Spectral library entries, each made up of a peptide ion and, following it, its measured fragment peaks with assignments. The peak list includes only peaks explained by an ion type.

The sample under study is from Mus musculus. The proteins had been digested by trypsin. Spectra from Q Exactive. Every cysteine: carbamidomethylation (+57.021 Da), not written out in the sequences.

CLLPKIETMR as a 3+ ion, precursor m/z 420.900
133.044|19(a1) 175.120|12(y1)
226.156|43(int PK) 246.128|85(a2)
274.123|23(b2) 339.243|9(int LPK)
387.204|10(b3) 389.219|20(y6++)
407.208|20(y3) 414.898|7(prec-H2O+++)
437.746|100(y7++) 494.289|30(y8++)
518.241|7(y4-H2O) 536.252|43(y4)
649.336|70(y5) 777.430|23(y6)
874.489|18(y7)
Estimated confidence: high

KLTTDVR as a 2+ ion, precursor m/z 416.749
101.108|5(a1) 158.093|4(y1-NH3)
175.119|18(y1) 224.177|4(b2-H2O)
242.188|6(b2) 257.162|6(y2-NH3)
274.188|100(y2) 372.190|8(y3-NH3)
389.217|4(y3) 408.240|4(prec-NH3++)
490.260|5(y4) 559.310|13(b5)
591.311|62(y5) 704.396|47(y6)
Estimated confidence: high

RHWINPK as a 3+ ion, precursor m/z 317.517
110.072|26(imm H) 112.088|13(imm R-NH3)
129.103|43(y1-H2O) 130.087|18(y1-NH3)
139.075|11(b2-NH3++) 147.113|24(y1)
147.588|37(b2++) 159.092|100(imm W)
226.156|12(y2-H2O) 240.628|33(b3++)
244.166|73(y2) 266.173|11(a2)
277.141|14(b2-NH3) 294.168|62(b2)
297.170|8(b4++) 320.677|18(y5-NH3++)
341.184|11(y3-NH3) 354.191|19(b5++)
358.210|18(y3) 452.255|8(a3)
471.294|23(y4) 480.248|41(b3)
593.333|12(b4) 707.376|18(b5)
Estimated confidence: high

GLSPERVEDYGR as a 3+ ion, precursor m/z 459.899
136.076|7(imm Y) 143.119|85(a2)
158.093|4(y1-NH3) 171.113|32(b2)
175.120|11(y1) 201.124|4(int LS)
232.141|4(y2) 258.146|8(b3)
374.185|42(y9+++) 395.205|48(y3)
403.199|3(y10+++) 447.730|11(y7++)
510.235|7(y4) 512.248|17(y8++)
560.775|83(y9++) 595.283|6(y10-H2O++)
595.782|6(y10-NH3++) 604.291|100(y10++)
639.278|4(y5) 726.342|12(int PERVED)
738.345|6(y6)
Estimated confidence: high